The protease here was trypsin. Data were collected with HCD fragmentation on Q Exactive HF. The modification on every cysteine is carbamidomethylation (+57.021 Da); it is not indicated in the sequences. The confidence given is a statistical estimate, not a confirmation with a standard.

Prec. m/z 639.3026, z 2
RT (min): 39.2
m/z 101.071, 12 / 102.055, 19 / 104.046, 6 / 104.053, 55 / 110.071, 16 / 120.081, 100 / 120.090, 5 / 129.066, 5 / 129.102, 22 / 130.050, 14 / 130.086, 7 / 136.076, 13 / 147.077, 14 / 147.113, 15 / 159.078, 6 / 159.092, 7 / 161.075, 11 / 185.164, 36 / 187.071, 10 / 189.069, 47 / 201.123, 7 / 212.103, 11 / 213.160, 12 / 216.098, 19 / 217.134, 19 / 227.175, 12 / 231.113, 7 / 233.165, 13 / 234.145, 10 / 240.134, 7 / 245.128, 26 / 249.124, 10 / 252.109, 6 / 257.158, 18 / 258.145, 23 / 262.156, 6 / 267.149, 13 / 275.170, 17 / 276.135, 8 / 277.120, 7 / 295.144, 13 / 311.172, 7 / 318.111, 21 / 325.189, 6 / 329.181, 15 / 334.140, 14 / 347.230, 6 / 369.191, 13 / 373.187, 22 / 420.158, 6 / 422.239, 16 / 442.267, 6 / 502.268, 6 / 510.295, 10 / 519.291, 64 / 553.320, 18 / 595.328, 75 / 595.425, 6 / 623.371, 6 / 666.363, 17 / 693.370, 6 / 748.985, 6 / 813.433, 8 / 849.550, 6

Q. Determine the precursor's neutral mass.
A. 1276.591 Da, obtained as 2 × (m/z − 1.00728).

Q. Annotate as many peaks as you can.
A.
147.113 → y1
275.170 → y2
422.239 → y3
519.291 → y4
666.363 → y5
813.433 → y6
189.069 → b2
318.111 → b3
129.102 → y1-H2O
130.086 → y1-NH3
257.158 → y2-H2O
258.145 → y2-NH3
502.268 → y4-NH3
161.075 → a2
334.140 → int. GEF
373.187 → int. PFQ
101.071 → Q immonium
102.055 → E immonium
104.053 → M immonium
120.081 → F immonium

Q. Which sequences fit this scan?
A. MGEFFFPFQK
Probability: 99%

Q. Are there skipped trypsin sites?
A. Missed cleavages: none.

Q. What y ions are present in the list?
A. y1, y2, y3, y4, y5 and y6.